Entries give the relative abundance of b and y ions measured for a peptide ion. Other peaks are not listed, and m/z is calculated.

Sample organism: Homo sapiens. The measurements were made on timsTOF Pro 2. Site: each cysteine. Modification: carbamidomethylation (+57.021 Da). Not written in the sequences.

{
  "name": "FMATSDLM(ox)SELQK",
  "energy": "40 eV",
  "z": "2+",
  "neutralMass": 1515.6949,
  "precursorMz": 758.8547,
  "mz": [275.171,279.116,517.298,604.330,864.450,1066.509,1167.556],
  "abundance": [53,100,94,54,48,71,10],
  "ion": ["y2","b2","y4","y5","y7","y9","y10"]
}

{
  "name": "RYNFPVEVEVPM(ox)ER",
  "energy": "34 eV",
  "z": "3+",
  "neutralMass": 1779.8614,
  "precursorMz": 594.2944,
  "mz": [274.628,434.215,548.250,581.283,647.318,739.361,776.361,777.404,875.429,906.447,1004.472,1005.515,1103.540,1134.558],
  "abundance": [69,63,48,68,63,34,45,100,48,9,50,18,60,58],
  "ion": ["y4++","b3","y4","b4","y5","b12++","y6","b6","y7","b7","y8","b8","y9","b9"]
}

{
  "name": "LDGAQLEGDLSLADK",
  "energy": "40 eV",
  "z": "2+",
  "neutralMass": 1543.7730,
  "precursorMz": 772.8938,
  "mz": [286.140,333.177,357.177,446.261,485.235,533.293,598.320,646.377,727.362,761.404,818.425,899.411,947.468,1012.495,1060.552,1188.611,1212.611,1259.648,1316.669],
  "abundance": [61,67,42,48,46,41,57,77,62,26,49,100,17,31,85,42,56,52,33],
  "ion": ["b3","y3","b4","y4","b5","y5","b6","y6","b7","y7","y8","b9","y9","b10","y10","y11","b12","y12","y13"]
}

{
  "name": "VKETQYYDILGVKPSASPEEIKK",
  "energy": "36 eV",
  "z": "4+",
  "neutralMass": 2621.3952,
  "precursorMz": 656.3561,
  "mz": [275.208,372.219,415.735,458.261,514.240,607.343,646.377,685.388,741.930,743.430,749.383,798.472,855.985,940.494,1019.049,1027.473,1085.584,1140.557,1253.641],
  "abundance": [43,98,67,54,75,90,48,23,100,79,88,34,72,31,72,31,8,56,21],
  "ion": ["y2","y6++","y7++","b4","b8++","y11++","y5","y13++","y14++","y6","b6","y15++","y16++","b17++","y18++","b8","y10","b9","b10"]
}

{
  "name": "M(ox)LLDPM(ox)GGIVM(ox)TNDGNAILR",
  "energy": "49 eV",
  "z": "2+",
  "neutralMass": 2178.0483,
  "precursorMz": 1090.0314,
  "mz": [261.127,489.238,586.291,643.389,790.347,960.453,973.506,1059.521,1120.542,1219.610,1389.715],
  "abundance": [100,11,66,45,53,53,24,61,8,28,42],
  "ion": ["b2","b4","b5","y6","b7","b9","y9","b10","y10","y11","y13"]
}

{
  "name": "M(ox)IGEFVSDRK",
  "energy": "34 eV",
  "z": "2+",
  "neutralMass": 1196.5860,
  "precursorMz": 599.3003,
  "mz": [318.148,505.273,594.259,604.341,751.410,880.452,937.474,1050.558],
  "abundance": [77,62,89,100,95,47,72,39],
  "ion": ["b3","y4","b5","y5","y6","y7","y8","y9"]
}

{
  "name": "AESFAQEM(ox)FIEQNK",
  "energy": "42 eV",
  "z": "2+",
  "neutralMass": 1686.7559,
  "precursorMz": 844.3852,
  "mz": [261.156,288.119,389.214,506.225,518.257,631.341,634.283,763.326,778.409,925.445,1054.487,1057.430,1170.514,1182.546,1253.583,1299.556,1400.651,1487.683,1541.658],
  "abundance": [100,56,74,84,89,43,53,67,53,57,81,14,46,54,37,62,48,31,33],
  "ion": ["y2","b3","y3","b5","y4","y5","b6","b7","y6","y7","y8","b9","b10","y9","y10","b11","y11","y12","b13"]
}